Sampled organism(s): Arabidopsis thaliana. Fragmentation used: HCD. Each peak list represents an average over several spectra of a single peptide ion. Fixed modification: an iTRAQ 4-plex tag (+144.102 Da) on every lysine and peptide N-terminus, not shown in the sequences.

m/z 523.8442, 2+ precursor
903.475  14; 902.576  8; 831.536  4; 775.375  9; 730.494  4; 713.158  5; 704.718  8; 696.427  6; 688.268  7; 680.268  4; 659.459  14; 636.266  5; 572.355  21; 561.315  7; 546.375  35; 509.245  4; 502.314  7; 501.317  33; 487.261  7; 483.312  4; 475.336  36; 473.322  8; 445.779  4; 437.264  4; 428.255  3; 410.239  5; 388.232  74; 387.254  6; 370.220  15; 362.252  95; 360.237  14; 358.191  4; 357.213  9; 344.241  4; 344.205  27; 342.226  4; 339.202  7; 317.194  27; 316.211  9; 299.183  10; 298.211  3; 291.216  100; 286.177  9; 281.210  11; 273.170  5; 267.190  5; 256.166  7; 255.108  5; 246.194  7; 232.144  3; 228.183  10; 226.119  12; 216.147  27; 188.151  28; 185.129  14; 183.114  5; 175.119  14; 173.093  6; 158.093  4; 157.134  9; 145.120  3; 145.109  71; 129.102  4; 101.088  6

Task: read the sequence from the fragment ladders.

Precursor (2+) at m/z 523.8442: neutral mass 1045.674 Da.

Here is the y series, read from the C-terminus and starting from water plus a proton (19.018):
y1 291.216: +272.198 = K(+144.10)
y2 362.252: +71.036 = A
y3 475.336: +113.084 = L/I
y4 546.375: +71.039 = A
y5 659.459: +113.084 = L/I
y6 730.494: +71.035 = A
y7 831.536: +101.042 = T
Mass difference, last y ion to MH+: 215.15 = A with the terminal +144.10

b series, N-terminal residue first, counted from a proton (1.007):
b1 216.147: +215.140 = A with the terminal +144.10
b2 317.194: +101.047 = T
b3 388.232: +71.038 = A
b4 501.317: +113.085 = L/I
b5 572.355: +71.038 = A
Step from the final b ion to the whole peptide (MH+ - H2O): 456.32 = residues not identified by this step

Record: peptide ATALALAK, matched; mass 1045.674 Da, calculated. These steps cannot tell L from I.

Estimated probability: 99%
Marked peaks:
291.216,y1
362.252,y2
388.232,b3
145.109,whole tag
475.336,y3
546.375,y4
501.317,b4
188.151,a1
216.147,b1
317.194,b2
572.355,b5
370.220,b3-H2O
360.237,a3
185.129,internal AL
659.459,y5
299.183,b2-H2O
286.177,internal TAL
357.213,internal TALA
157.134,internal AL-CO
473.322,a4
502.314,b4 M+1
256.166,internal ALA
173.093,internal TA
831.536,y7
730.494,y6
344.241,y2-H2O
298.211,internal LAL